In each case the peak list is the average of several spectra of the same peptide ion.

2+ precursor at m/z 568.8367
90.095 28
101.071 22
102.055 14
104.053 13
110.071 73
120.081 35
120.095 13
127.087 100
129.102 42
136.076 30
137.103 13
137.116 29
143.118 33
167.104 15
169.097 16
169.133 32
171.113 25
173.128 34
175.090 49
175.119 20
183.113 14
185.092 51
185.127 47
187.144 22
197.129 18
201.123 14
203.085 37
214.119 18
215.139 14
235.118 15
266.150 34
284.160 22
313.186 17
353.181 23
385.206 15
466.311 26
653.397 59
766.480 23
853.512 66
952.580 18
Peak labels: b2 at 185.092; y1 at 185.127; int. GGV at 214.119; b3-H2O at 266.150; b3 at 284.160; int. GGVV at 313.186; b4-H2O at 353.181; y7 at 653.397; y8 at 766.480; y9 at 853.512
Proposed peptide: SPVSIGGVVVGR(+10.01)
Est. probability: 90%
PTMs: a heavy SILAC label on R12
Bond coverage: 5 of 11
Protein match: Intermembrane phospholipid transport system binding protein MlaD (mlaD, P64604)
Position in protein: 56-67
Species: Escherichia coli

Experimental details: Source organism: Escherichia coli. The experiment used HCD for fragmentation.